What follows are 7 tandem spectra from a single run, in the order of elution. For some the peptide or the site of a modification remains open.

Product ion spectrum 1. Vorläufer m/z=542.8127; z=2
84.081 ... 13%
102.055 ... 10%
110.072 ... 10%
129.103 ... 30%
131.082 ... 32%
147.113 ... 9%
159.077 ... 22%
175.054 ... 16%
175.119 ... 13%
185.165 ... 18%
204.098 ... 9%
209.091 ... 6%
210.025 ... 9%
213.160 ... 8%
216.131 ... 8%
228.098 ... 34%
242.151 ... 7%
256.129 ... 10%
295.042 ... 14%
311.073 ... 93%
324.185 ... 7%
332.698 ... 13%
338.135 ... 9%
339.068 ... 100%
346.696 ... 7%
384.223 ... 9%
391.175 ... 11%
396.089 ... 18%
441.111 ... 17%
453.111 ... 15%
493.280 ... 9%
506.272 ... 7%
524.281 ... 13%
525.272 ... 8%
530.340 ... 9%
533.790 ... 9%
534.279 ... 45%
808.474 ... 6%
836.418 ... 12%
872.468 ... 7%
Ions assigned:
147.113	y1+
872.468	y7+
493.280	y8++
213.160	b2+
129.103	y1-H2O+
185.165	a2+
84.081	immonium K-NH3
102.055	immonium E
110.072	immonium H
Best hit: VLM(ox)EAIHKK
Estimated confidence: 90%
Could also be: none found
Theoretical neutral mass: 1083.6111 Da
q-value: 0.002
Taxon: Ectocarpus siliculosus
Precursor neutral mass: 1083.611 Da

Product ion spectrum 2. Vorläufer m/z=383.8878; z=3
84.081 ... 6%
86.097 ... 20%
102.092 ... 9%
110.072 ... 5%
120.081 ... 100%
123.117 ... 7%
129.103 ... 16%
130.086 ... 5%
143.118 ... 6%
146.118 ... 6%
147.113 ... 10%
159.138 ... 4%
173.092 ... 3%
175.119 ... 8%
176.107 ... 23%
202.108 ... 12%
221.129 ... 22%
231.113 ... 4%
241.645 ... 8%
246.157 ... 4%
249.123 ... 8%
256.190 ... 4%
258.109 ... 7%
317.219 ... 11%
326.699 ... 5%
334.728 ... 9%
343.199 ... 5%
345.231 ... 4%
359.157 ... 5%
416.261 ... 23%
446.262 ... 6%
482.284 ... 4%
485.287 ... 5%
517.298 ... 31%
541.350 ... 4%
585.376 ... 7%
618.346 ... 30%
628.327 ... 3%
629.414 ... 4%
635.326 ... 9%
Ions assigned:
175.119	y1+
246.157	y2+
416.261	y4+
635.326	b7+
86.097	immonium L/I
110.072	immonium H
Best hit: GAIHANAVGLAR
Estimated confidence: 90%
Could also be: none found
Theoretical neutral mass: 1148.6414 Da
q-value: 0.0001
Taxon: Ectocarpus siliculosus
Precursor neutral mass: 1148.642 Da

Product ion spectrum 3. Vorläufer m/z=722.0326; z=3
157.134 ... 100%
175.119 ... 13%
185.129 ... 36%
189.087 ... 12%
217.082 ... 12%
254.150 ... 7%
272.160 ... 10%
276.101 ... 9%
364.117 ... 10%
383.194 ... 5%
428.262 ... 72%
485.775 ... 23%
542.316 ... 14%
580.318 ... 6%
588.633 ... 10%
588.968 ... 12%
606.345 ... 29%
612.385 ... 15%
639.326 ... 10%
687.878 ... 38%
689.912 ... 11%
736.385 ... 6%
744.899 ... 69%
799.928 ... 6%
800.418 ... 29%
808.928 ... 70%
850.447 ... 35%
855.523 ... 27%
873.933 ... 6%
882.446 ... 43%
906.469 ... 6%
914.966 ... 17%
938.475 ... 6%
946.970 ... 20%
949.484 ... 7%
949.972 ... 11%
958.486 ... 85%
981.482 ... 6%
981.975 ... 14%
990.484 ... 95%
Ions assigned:
175.119	y1+
612.385	y5+
855.523	y7+
428.262	y7++
485.775	y8++
542.316	y9++
606.345	y10++
687.878	y11++
744.899	y12++
808.928	y13++
882.446	y14++
946.970	y15++
990.484	y16++
185.129	b2+
272.160	b3+
736.385	y12-NH3++
799.928	y13-H2O++
800.418	y13-NH3++
850.447	y14-CH4SO++
873.933	y14-NH3++
914.966	y15-CH4SO++
958.486	y16-CH4SO++
981.482	y16-H2O++
981.975	y16-NH3++
254.150	b3-H2O+
383.194	b4-H2O+
157.134	a2+
189.087	internal SE-CO
217.082	internal SE
276.101	internal M(ox)Q
364.117	internal SEM(ox)
Best hit: AISEM(ox)QNYQIDSRPIQVR
Estimated confidence: 99%
Could also be: none found
Theoretical neutral mass: 2163.0743 Da
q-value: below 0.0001
Taxon: Ectocarpus siliculosus
Precursor neutral mass: 2163.076 Da

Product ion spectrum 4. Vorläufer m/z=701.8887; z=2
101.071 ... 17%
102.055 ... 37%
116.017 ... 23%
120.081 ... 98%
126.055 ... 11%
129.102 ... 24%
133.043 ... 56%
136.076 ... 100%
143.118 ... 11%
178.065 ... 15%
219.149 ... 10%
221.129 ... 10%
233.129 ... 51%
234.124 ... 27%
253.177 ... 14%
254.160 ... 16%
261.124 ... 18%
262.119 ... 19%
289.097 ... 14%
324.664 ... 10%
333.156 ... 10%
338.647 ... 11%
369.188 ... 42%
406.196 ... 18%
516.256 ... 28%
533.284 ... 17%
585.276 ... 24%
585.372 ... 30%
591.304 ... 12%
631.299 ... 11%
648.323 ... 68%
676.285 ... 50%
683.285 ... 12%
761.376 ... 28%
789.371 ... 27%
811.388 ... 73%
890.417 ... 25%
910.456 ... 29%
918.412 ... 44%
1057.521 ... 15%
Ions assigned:
585.372	y5+
262.119	b2+
333.156	b3+
234.124	a2+
120.081	immonium F
Best hit: NFAGTLVDPITVR
Estimated confidence: 90%
Could also be: none found
Theoretical neutral mass: 1401.7616 Da
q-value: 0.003
Taxon: Ectocarpus siliculosus
Precursor neutral mass: 1401.763 Da

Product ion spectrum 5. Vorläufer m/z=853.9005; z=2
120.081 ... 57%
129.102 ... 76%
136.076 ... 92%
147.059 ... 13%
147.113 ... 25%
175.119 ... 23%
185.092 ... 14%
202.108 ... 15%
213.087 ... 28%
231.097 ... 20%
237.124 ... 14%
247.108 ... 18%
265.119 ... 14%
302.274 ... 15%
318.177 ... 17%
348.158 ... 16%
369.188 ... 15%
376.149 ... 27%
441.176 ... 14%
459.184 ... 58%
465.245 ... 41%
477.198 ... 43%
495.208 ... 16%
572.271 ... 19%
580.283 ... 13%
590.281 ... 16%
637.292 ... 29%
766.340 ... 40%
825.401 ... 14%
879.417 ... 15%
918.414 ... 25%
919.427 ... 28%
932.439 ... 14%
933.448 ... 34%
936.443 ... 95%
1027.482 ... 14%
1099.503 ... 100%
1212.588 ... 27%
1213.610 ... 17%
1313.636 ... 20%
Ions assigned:
147.113	y1+
318.177	y3+
465.245	y4+
637.292	y6+
766.340	y7+
879.417	y8+
936.443	y9+
1099.503	y10+
1212.588	y11+
1313.636	y12+
231.097	b2+
495.208	b4+
129.102	y1-H2O+
213.087	b2-H2O+
376.149	b3-H2O+
477.198	b4-H2O+
590.281	b5-H2O+
237.124	internal TY-CO
247.108	internal TY-H2O
265.119	internal TY
120.081	immonium F
136.076	immonium Y
Best hit: ETYTLYGIEGDFGNK
Estimated confidence: 99%
Could also be: none found
Theoretical neutral mass: 1705.7835 Da
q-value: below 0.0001
Taxon: Ectocarpus siliculosus
Precursor neutral mass: 1705.786 Da

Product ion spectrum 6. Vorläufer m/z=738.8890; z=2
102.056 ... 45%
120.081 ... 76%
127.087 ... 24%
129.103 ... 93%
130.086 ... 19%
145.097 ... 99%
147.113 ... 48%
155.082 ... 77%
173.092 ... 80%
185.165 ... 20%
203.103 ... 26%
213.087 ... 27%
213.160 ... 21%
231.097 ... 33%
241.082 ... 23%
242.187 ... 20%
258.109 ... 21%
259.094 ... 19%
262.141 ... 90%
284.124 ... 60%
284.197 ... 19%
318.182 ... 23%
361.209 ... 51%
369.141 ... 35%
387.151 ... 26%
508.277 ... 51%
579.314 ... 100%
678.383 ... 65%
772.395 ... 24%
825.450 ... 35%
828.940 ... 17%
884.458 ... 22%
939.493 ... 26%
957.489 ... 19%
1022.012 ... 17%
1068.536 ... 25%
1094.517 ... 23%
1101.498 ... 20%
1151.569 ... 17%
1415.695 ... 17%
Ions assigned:
1094.517	y10+
213.160	b2+
284.197	b3+
185.165	a2+
102.056	immonium E
120.081	immonium F
Best hit: LVAVSDIFEEAGAR
Estimated confidence: 60%
Could also be: TAMDAAGSLGKLVDK 15%; something unlisted 25%
Another sequence also explains some of the peaks.
Precursor neutral mass: 1475.763 Da
Likely also present: ATEEQLKTVM(ox)ENFVAFVDK (3+, m/z 739.04): y1+ 147.113, b2+ 173.092, y2+ 262.141, y3+ 361.209, y4+ 508.277, y5+ 579.314, y6+ 678.383, y7+ 825.450, y8+ 939.493, y9+ 1068.536, y12+ 1415.695

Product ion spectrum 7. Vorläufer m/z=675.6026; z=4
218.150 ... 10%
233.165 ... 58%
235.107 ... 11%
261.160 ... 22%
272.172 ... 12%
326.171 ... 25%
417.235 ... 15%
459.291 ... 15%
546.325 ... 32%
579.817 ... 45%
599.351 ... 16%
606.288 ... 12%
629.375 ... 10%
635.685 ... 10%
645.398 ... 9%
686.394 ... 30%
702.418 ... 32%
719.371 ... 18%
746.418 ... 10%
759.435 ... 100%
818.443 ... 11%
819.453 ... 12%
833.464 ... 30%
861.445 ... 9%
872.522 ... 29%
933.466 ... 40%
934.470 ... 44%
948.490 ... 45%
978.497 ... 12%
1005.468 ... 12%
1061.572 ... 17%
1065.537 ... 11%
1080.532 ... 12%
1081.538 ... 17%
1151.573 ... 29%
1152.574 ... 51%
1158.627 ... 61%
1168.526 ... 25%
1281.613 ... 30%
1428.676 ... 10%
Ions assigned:
272.172	y2+
629.375	y5+
686.394	y6+
833.464	y7+
417.235	y7++
948.490	y8+
1061.572	y9+
1158.627	y10+
579.817	y10++
261.160	b2+
1428.676	b12+
606.288	b5-H2O+
233.165	a2+
326.171	internal PLD
Best hit: IFTDFGDVRDVYLPLDFGTQKPR
Estimated confidence: 90%
Could also be: none found
Theoretical neutral mass: 2698.3755 Da
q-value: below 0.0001
Taxon: Ectocarpus siliculosus
Precursor neutral mass: 2698.381 Da
Likely also present: KESNFLVDFALGGVSGAIAK (3+, m/z 675.03): y2+ 218.150, y5+ 459.291, y6+ 546.325, y8+ 702.418, b6+ 719.371, y9+ 759.435, b7+ 818.443, y10+ 872.522, b8+ 933.466, b9+ 1080.532, b10+ 1151.573

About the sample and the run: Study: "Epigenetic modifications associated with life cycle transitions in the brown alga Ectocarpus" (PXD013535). The sample derives from Ectocarpus siliculosus. Recorded for this sample: strain: Ec32; material: histones from isolated nuclei; extract: acid-extracted histones, SDS-PAGE gel band, protease digest. For digestion, trypsin was used. Acquisition: HCD on Q Exactive HF-X.